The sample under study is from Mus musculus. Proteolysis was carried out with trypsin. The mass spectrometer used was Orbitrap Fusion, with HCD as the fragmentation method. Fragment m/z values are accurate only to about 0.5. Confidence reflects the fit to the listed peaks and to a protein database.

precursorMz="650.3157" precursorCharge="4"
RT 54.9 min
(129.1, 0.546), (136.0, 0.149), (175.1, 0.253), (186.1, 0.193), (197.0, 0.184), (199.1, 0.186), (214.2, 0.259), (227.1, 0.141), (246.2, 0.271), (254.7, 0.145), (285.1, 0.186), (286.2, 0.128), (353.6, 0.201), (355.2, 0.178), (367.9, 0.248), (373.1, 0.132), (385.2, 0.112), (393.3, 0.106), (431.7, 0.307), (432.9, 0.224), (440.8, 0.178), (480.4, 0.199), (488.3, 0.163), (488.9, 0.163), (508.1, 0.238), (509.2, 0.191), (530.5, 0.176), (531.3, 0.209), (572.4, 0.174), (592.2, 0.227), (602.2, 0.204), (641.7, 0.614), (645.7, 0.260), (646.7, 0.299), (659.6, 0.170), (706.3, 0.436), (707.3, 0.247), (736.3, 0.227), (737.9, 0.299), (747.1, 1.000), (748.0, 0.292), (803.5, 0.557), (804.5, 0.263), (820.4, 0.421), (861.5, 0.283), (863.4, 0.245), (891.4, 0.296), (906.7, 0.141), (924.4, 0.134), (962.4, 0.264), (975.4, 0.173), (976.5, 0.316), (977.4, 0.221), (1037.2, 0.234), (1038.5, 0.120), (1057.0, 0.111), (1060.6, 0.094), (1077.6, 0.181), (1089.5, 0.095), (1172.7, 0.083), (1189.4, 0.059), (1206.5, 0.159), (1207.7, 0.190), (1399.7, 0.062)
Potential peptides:
1) KGYALALSGTVDNFSDSGHSEISSR (0.90)
Error: -0.8 ppm
Explained intensity: 15%
Bond coverage: 6 of 24
Protein: Rap guanine nucleotide exchange factor 2 (Rapgef2, Q8CHG7)
Residues the ladder does not order: K1-G2, Y3-G9, D12-D16, S17-S24
Peak identities:
y1 +R 175.1
y9²⁺ 480.4
b2 +KG 186.1
b9 861.5
b9²⁺ 431.7
b10 +T 962.4
b11²⁺ +V 531.3
b16²⁺ 820.4
imm(Y) 136.0